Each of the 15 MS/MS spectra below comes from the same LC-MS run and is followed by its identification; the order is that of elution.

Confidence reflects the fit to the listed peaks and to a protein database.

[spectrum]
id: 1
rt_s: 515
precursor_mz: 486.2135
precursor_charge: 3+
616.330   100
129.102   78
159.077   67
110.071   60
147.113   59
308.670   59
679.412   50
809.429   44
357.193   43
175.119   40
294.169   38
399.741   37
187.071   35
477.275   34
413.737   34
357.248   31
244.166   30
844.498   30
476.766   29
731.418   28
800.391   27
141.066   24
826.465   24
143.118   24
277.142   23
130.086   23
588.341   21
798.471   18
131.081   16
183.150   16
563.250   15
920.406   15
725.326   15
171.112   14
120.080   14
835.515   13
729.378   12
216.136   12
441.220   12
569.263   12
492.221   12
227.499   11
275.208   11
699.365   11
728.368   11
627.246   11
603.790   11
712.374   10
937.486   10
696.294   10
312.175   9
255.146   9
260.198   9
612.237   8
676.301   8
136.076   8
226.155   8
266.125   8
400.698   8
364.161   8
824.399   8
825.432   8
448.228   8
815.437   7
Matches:
1. GEASKEDIDM(+15.99)AM(+15.99)K, 90%
Calculated monoisotopic mass: 1455.6221 Da
Cleavages seen: 3 of 12
Fragment ions: y1-H2O = 129.10; y1-NH3 = 130.09; y1 = 147.11; a2 = 159.08; b2 = 187.07; y5-CH4SO = 563.25; y5 = 627.25; y8-CH4SO = 920.41

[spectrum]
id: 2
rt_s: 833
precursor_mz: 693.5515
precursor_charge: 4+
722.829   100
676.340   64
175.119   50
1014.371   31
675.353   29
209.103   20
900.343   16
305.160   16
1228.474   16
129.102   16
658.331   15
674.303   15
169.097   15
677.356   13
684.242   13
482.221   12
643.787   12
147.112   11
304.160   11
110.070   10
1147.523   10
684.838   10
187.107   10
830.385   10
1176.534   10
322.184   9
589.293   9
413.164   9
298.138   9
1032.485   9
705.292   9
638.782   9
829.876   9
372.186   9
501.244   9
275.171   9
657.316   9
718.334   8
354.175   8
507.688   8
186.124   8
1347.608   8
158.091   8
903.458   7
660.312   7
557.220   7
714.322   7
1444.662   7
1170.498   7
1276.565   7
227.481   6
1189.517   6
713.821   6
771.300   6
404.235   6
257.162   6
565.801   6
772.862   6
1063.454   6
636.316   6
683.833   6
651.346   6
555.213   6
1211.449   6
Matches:
1. GSSDHAESENVDVPAEDEGKEGAGEQK, 99%
Calculated monoisotopic mass: 2770.1802 Da
Cleavages seen: 16 of 26
Fragment ions: immonium H = 110.07; y1-H2O = 129.10; y1 = 147.11; internal PA = 169.10; internal GK = 186.12; internal HA = 209.10; y2-H2O = 257.16; y2 = 275.17; internal PAE = 298.14; internal GKEG = 372.19; internal PAED = 413.16; y14^3 = 482.22; b10^2 = 507.69; b6 = 555.21; b11^2 = 557.22; y6 = 589.29; y12^2 = 638.78; y13^2 = 674.30; y14-H2O^2 = 713.82; y14-NH3^2 = 714.32; y7 = 718.33; y14^2 = 722.83; b8 = 771.30; y16^2 = 829.88; y16^2 M+1 = 830.39; b9 = 900.34; y9 = 903.46; b10 = 1014.37; y10 = 1032.49; y11 = 1147.52; b12-NH3 = 1211.45; b12 = 1228.47; y12 = 1276.57; y13 = 1347.61; y14 = 1444.66

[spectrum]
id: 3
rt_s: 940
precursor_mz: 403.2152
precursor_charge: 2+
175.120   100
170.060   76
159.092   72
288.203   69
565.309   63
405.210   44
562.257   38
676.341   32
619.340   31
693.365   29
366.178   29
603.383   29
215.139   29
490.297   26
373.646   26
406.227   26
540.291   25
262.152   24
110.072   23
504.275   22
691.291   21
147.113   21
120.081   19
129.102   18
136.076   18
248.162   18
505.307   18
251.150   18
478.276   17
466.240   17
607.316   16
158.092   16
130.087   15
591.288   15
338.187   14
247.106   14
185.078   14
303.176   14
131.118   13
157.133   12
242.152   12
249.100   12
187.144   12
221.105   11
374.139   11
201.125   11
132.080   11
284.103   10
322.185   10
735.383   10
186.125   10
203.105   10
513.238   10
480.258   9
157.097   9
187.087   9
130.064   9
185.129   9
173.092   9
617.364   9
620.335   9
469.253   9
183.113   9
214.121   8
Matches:
1. WNVSATK, 99%
Calculated monoisotopic mass: 804.4130 Da
Cleavages seen: 5 of 6
Fragment ions: y1-H2O = 129.10; y1-NH3 = 130.09; y1 = 147.11; immonium W = 159.09; y2 = 248.16; b2-NH3 = 284.10; y4 = 406.23; y5 = 505.31; y6 = 619.34

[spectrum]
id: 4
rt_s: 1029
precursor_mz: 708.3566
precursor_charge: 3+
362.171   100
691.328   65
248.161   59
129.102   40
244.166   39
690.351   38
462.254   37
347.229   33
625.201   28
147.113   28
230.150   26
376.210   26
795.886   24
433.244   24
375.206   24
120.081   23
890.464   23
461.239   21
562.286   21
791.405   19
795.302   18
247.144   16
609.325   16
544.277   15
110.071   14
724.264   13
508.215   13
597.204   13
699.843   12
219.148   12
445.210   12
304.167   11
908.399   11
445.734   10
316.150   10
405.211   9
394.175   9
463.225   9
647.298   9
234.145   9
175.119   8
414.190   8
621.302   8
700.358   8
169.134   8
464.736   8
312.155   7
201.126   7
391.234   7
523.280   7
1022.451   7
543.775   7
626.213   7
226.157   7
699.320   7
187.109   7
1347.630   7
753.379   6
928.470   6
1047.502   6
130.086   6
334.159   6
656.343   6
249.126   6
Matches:
1. GVFTKPVDSSSQPHQHFPK, 90%
Calculated monoisotopic mass: 2122.0596 Da
Cleavages seen: 7 of 18
Fragment ions: immonium H = 110.07; immonium F = 120.08; a2 = 129.10; y1-NH3 = 130.09; y1 = 147.11; y2-H2O = 226.16; y2 = 244.17; b3 = 304.17; internal PVD = 312.16; y3 = 391.23; b4 = 405.21; y7^2 = 445.73; b11-H2O^2 = 544.28; y14^2 = 795.89; y7 = 890.46

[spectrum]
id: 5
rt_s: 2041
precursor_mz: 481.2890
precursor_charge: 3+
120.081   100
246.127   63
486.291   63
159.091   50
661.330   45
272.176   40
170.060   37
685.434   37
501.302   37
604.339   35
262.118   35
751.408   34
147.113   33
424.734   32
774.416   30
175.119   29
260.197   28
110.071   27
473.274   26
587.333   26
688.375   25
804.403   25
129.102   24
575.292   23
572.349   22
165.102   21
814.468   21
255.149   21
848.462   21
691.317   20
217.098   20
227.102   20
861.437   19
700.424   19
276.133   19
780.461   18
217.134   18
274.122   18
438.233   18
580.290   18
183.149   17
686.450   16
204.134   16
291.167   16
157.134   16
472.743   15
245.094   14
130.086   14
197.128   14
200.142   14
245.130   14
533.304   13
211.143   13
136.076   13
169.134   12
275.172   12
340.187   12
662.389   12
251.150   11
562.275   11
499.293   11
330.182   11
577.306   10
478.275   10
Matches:
1. LAVGHLAPPLPTGAK, 90%
Calculated monoisotopic mass: 1440.8453 Da
Cleavages seen: 5 of 14
Fragment ions: immonium H = 110.07; y1-H2O = 129.10; y1-NH3 = 130.09; y1 = 147.11; a2 = 157.13; y3 = 275.17; y5 = 473.27; b5 = 478.28; b7 = 662.39; y8 = 780.46

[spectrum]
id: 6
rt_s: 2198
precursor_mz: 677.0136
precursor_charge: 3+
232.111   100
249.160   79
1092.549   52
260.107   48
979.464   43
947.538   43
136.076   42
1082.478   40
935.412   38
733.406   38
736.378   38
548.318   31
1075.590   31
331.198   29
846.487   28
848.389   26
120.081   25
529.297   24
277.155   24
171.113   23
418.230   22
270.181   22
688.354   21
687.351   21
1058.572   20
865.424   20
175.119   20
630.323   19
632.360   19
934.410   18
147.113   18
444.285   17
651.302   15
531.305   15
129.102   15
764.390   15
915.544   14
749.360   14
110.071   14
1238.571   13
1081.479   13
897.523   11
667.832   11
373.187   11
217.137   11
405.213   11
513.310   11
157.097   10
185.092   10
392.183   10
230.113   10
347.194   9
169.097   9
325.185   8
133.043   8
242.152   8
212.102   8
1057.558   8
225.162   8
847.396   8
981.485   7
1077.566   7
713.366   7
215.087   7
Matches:
1. IADDHVILSSSSSC(+57.02)LLPSK, 90%
Calculated monoisotopic mass: 2028.0198 Da
Cleavages seen: 5 of 18
Fragment ions: immonium H = 110.07; y1-H2O = 129.10; immonium C(cam) = 133.04; y1 = 147.11; y3-H2O^2 = 157.10; y5-H2O^2 = 270.18; y3 = 331.20; y4 = 444.29; b6 = 651.30; b7 = 764.39

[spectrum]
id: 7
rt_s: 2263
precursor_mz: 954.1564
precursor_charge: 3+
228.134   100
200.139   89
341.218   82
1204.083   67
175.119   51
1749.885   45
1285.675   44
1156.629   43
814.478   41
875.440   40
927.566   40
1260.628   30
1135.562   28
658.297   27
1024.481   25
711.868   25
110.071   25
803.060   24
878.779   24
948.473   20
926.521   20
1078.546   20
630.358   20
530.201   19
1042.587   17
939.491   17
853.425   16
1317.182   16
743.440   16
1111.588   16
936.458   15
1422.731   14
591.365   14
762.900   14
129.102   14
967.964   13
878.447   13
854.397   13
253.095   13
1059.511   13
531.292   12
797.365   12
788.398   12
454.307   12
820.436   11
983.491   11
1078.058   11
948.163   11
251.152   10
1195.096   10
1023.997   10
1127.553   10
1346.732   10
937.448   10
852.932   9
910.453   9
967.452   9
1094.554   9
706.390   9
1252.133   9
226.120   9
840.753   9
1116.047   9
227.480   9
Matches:
1. NILIHDNYKPETHENDIALVQLDR, 99%
Calculated monoisotopic mass: 2859.4515 Da
Cleavages seen: 18 of 23
Fragment ions: immonium H = 110.07; y1 = 175.12; a2 = 200.14; b2 = 228.13; internal IH = 251.15; internal HD = 253.10; b3 = 341.22; b4 = 454.31; internal HDNY = 530.20; y4 = 531.29; b5 = 591.37; y5 = 630.36; b6 = 706.39; y12^2 = 711.87; y6 = 743.44; b13^2 = 788.40; y7 = 814.48; b7 = 820.44; y21^3 = 840.75; b14^2 = 852.93; y15^2 = 875.44; y22^3 = 878.45; y22^3 M+1 = 878.78; y8 = 927.57; y16^2 = 939.49; parent-H2O^3 = 948.16; parent-NH3^3 = 948.47; b16^2 = 967.45; b8 = 983.49; b17^2 = 1024.00; y9 = 1042.59; b18^2 = 1059.51; y18^2 = 1078.06; b9-NH3 = 1094.55; b9 = 1111.59; b19^2 = 1116.05; y19^2 = 1135.56; y10 = 1156.63; y20-H2O^2 = 1195.10; y20^2 = 1204.08; y21-NH3^2 = 1252.13; y21^2 = 1260.63; y11 = 1285.68; y22^2 = 1317.18; y12 = 1422.73; y15 = 1749.89

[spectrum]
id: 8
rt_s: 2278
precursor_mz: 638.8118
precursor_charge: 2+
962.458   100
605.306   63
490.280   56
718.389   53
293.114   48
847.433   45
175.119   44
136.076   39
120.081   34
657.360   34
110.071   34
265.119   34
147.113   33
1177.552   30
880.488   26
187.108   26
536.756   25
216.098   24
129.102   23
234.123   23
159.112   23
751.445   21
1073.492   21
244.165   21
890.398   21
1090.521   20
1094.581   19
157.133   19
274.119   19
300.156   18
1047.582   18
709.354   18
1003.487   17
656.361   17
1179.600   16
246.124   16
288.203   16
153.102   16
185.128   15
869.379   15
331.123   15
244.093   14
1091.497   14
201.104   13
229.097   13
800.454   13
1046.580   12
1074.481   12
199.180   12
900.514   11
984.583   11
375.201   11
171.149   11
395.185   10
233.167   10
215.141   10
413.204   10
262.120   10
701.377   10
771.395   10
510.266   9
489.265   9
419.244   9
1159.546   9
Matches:
1. VSQDELDAMIR, 99%
Calculated monoisotopic mass: 1275.6129 Da
Cleavages seen: 10 of 10
Fragment ions: a2 = 159.11; y1 = 175.12; b2 = 187.11; y2 = 288.20; internal LDA = 300.16; internal SQD = 331.12; y3 = 419.24; y4 = 490.28; y9-H2O^2 = 536.76; y5 = 605.31; y6 = 718.39; y7 = 847.43; y8 = 962.46; y9-NH3 = 1073.49; y9 = 1090.52; y10-H2O = 1159.55; y10 = 1177.55

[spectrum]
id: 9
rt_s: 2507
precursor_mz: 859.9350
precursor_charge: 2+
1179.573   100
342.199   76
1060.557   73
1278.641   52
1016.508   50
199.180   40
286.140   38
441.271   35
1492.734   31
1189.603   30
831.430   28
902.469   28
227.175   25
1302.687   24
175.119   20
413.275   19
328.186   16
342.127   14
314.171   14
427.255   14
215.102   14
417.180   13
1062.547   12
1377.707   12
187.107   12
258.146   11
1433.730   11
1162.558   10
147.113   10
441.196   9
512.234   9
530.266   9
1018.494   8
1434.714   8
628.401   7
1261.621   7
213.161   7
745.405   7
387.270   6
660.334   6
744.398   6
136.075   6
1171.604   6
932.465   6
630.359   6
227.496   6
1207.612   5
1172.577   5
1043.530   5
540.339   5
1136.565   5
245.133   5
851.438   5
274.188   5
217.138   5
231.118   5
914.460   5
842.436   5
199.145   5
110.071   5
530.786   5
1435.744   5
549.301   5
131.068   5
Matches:
1. ADVMLEPFRPGVMEK, 90%
Calculated monoisotopic mass: 1717.8531 Da
Cleavages seen: 6 of 14
Fragment ions: y1 = 147.11; a3 = 258.15; b3 = 286.14; b4 = 417.18; b5 = 530.27; y9^2 = 530.79; y6 = 660.33; y9-NH3 = 1043.53; y9 = 1060.56; y10-H2O = 1171.60; y10-NH3 = 1172.58; y10 = 1189.60; y11 = 1302.69; y12 = 1433.73

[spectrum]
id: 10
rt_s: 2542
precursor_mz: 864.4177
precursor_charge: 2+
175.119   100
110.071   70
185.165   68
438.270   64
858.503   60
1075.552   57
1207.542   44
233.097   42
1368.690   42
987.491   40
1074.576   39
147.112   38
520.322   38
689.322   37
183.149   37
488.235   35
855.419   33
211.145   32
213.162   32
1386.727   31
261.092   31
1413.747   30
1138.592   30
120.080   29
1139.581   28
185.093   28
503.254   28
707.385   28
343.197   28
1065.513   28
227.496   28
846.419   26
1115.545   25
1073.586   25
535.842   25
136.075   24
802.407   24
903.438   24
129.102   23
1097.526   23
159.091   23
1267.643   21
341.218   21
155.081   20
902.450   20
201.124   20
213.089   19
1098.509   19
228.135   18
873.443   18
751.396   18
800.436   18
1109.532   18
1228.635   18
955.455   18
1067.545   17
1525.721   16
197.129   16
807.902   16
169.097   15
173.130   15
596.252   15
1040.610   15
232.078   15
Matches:
1. EMVTEASTYLFHATK, 90%
Calculated monoisotopic mass: 1726.8236 Da
Cleavages seen: 6 of 14
Fragment ions: immonium H = 110.07; immonium F = 120.08; y1-H2O = 129.10; immonium Y = 136.08; y1 = 147.11; a2 = 233.10; b2 = 261.09; parent-H2O^2 = 855.42; y9 = 1067.55; y10 = 1138.59; y11 = 1267.64; y12 = 1368.69

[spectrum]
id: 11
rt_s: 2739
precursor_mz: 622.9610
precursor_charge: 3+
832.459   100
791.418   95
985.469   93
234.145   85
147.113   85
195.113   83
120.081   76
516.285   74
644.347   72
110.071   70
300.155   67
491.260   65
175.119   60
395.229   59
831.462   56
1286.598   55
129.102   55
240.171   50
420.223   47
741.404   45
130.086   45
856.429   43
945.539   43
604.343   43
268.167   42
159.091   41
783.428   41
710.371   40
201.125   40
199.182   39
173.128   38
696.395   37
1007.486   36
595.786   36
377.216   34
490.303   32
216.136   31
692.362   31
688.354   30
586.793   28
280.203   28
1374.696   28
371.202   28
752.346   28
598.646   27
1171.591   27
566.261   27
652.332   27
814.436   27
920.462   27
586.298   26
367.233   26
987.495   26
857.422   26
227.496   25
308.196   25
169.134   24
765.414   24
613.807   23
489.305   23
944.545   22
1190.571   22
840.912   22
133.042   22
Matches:
1. ETVQELC(+57.02)SEFQNQVR, 90%
Calculated monoisotopic mass: 1865.8578 Da
Cleavages seen: 6 of 14
Fragment ions: immonium F = 120.08; immonium C(cam) = 133.04; y1 = 175.12; y4 = 516.29; y5 = 644.35; y6 = 791.42; y7 = 920.46; y8 = 1007.49

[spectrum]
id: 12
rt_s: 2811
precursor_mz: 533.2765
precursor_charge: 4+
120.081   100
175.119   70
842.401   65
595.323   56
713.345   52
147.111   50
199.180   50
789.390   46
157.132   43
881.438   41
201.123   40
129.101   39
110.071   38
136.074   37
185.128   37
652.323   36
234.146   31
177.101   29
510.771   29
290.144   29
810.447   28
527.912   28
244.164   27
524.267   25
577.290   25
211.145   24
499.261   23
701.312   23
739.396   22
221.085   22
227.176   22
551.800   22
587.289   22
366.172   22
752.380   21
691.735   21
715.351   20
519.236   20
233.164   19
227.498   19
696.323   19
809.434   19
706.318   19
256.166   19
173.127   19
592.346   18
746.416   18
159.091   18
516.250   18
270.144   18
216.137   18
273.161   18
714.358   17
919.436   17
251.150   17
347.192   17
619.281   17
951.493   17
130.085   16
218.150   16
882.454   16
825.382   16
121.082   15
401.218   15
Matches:
1. NLRDVDEVSSLLHTSVMSK, 99%
Calculated monoisotopic mass: 2129.0787 Da
Cleavages seen: 9 of 18
Fragment ions: immonium H = 110.07; y1-H2O = 129.10; y1-NH3 = 130.09; y1 = 147.11; y2-H2O = 216.14; y2 = 234.15; b4 = 499.26; y10^2 = 551.80; y11^2 = 595.32; y6 = 652.32; b6-NH3 = 696.32; b6 = 713.35; y7 = 789.39; b7-NH3 = 825.38; b7 = 842.40

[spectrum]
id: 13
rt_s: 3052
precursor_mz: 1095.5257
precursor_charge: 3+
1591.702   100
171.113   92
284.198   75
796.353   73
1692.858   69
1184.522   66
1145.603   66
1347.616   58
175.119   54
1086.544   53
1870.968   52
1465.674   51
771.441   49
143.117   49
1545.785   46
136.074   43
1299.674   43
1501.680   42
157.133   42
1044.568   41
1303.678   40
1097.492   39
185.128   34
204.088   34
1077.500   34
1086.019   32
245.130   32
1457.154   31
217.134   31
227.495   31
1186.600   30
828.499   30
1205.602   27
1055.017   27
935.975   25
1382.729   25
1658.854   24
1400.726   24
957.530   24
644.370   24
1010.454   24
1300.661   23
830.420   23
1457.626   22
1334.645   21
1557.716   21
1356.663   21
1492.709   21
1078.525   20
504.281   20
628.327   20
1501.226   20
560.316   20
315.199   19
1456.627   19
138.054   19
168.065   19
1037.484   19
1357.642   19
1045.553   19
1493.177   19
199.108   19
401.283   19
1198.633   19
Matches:
1. AVLASMDNENMHTPDIGGQGTTSEAIQDIIR, 99%
Calculated monoisotopic mass: 3283.5449 Da
Cleavages seen: 15 of 30
Fragment ions: a2 = 143.12; b2 = 171.11; y1 = 175.12; b3 = 284.20; y3 = 401.28; y5 = 644.37; y7 = 828.50; y18^2 = 935.98; y8 = 957.53; y9 = 1044.57; y20^2 = 1055.02; y10 = 1145.60; y12 = 1303.68; y25-H2O^2 = 1347.62; y27-NH3^2 = 1457.15; y27^2 = 1465.67; y15 = 1545.79; y29^2 = 1557.72; y16 = 1658.85; y18 = 1870.97

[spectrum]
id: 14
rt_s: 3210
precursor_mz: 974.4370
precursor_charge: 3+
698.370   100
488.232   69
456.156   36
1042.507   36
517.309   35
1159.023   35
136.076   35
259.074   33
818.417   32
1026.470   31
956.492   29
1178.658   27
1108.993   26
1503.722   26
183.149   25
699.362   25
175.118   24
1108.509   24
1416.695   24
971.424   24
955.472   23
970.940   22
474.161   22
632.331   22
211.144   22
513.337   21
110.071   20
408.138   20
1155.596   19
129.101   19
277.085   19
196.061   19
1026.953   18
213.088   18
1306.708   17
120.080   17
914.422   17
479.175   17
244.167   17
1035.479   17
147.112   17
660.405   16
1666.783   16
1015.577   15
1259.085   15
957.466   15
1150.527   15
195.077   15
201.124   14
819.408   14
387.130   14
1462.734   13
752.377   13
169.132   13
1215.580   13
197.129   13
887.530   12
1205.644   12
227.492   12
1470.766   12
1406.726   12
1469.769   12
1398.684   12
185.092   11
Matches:
1. EM(+15.99)QSLTFQNC(+57.02)YSGGFLSHWDQLTR, 99%
Calculated monoisotopic mass: 2920.2909 Da
Cleavages seen: 16 of 23
Fragment ions: immonium H = 110.07; immonium F = 120.08; immonium Y = 136.08; y1 = 175.12; internal SL = 201.12; b2-CH4SO = 213.09; b2-H2O = 259.07; b2 = 277.09; b3-H2O = 387.13; b4-H2O = 474.16; y4 = 517.31; y5 = 632.33; y13^2 = 752.38; y6 = 818.42; y7 = 955.47; y16^2 = 970.94; y17-NH3^2 = 1026.47; y8 = 1042.51; y18^2 = 1108.51; y19-NH3^2 = 1150.53; y9 = 1155.60; y19^2 = 1159.02; y20^2 = 1215.58; y21^2 = 1259.09; y12-H2O = 1398.68; y12 = 1416.70; y13 = 1503.72; y14 = 1666.78

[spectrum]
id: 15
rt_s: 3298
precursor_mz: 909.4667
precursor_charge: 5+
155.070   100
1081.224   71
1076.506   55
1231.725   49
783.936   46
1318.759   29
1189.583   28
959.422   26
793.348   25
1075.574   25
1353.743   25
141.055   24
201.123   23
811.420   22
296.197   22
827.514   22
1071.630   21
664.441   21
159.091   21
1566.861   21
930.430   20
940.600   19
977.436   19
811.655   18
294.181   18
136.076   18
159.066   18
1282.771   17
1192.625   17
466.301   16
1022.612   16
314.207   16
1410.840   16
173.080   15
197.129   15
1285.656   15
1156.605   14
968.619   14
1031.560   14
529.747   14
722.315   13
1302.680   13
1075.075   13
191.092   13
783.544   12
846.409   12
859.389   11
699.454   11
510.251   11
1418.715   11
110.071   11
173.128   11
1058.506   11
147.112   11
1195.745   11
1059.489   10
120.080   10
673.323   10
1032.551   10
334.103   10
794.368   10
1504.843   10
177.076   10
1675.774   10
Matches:
1. APFTNFDPSVLLPPSLDYWAYSGSLTHPPLHESVTWIIFK, 90%
Calculated monoisotopic mass: 4542.2940 Da
Cleavages seen: 11 of 39
Fragment ions: immonium H = 110.07; immonium F = 120.08; immonium Y = 136.08; y1 = 147.11; immonium W = 159.09; y2 = 294.18; internal PPSLDY = 673.32; internal PFTNFD = 722.32; y13^2 = 783.94; b7 = 793.35; b9-H2O = 959.42; b9 = 977.44; y18^2 = 1031.56; y19^2 = 1075.08; y19^2 M+1 = 1075.57; b10 = 1076.51; y28^3 = 1081.22; y20^2 = 1156.61; b11 = 1189.58; b12-NH3 = 1285.66; b12 = 1302.68; y13 = 1566.86

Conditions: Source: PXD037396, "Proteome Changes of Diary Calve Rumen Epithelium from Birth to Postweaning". The sample was prepared from Bos taurus. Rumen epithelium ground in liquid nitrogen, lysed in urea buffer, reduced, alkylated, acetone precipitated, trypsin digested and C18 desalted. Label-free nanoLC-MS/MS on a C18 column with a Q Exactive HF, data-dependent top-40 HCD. Conditions of this sample: strain: Holstein; material: rumen epithelium. Protease used: trypsin. Note that the data were acquired on Q Exactive HF with HCD fragmentation.